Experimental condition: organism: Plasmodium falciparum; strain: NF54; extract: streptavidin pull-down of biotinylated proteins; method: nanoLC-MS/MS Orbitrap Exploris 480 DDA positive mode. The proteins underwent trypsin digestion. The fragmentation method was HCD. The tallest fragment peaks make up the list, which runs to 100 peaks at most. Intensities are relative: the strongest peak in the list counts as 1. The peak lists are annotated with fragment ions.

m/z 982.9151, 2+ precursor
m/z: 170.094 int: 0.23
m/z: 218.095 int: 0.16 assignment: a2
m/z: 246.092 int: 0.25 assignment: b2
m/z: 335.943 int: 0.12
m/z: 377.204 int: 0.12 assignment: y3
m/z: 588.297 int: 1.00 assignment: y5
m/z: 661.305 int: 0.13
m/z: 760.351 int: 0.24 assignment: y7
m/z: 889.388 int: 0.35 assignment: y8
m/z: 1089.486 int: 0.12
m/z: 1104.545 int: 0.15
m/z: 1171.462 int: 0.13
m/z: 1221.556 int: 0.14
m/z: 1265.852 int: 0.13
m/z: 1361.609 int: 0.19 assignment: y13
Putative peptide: NMNDENGSTIEGDPNTEK [0.90]
Modifications: none
Elemental formula: C76H121N23O36S
Theoretical neutral mass: 1963.8065 Da
Precursor mass error: +4.6 ppm
Share of listed intensity explained: 66%
Bond coverage: 6 of 17